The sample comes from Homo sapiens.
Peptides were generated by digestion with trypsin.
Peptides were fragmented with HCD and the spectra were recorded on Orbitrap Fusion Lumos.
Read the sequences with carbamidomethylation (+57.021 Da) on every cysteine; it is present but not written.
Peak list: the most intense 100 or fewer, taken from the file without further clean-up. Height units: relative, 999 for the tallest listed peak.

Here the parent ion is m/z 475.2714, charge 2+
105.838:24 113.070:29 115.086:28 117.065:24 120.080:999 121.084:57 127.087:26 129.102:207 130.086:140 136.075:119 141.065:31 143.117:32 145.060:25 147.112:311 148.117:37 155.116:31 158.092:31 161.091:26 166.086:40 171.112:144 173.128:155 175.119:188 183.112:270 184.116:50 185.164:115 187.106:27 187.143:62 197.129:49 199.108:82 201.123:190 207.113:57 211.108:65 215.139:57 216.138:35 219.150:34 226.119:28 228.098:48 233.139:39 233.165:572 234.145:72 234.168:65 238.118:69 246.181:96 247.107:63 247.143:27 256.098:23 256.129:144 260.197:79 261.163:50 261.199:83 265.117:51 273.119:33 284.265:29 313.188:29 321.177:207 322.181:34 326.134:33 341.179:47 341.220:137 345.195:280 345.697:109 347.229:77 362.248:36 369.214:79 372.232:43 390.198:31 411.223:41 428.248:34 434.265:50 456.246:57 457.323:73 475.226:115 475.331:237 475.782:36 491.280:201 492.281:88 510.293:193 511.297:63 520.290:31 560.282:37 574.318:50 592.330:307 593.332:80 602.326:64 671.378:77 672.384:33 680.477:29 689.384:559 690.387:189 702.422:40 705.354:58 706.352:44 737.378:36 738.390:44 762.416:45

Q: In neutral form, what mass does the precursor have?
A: Applying (m/z − 1.00728) × 2 yields 948.528 Da.

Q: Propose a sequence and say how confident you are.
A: FLPTGISSK
Est. probability: 99%

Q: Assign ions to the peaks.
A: 147.112 [y1], 234.145 [y2], 321.177 [y3], 434.265 [y4], 491.280 [y5], 592.330 [y6], 689.384 [y7], 345.195 [y7^2+], 261.163 [b2], 129.102 [y1-18], 130.086 [y1-17], 216.138 [y2-18], 574.318 [y6-18], 671.378 [y7-18], 233.165 [a2], 143.117 [internal-GI-28], 171.112 [internal-GI], 173.128 [internal-IS-28], 183.112 [internal-IS-18], 199.108 [internal-PT], 201.123 [internal-IS], 238.118 [internal-PTG-18], 256.129 [internal-PTG], 369.214 [internal-LPTG], 456.246 [internal-PTGIS], 120.080 [imm. F], 121.084 [imm. F iso1], 148.117 [y1 iso1], 184.116 [internal-IS-18 iso1], 234.168 [a2 iso1], 322.181 [y3 iso1], 345.697 [y7^2+ iso1], 492.281 [y5 iso1], 593.332 [y6 iso1], 672.384 [y7-18 iso1], 690.387 [y7 iso1]

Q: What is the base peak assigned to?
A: The ion at m/z 120.080 is imm. F, corresponding to the immonium ion of phenylalanine.

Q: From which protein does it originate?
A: Zinc finger ZZ-type and EF-hand domain-containing protein 1 (ZZEF1, O43149), residues 1430 to 1438.

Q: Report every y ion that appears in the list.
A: y1, y2, y3, y4, y5, y6 and y7.

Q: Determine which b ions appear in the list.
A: b2.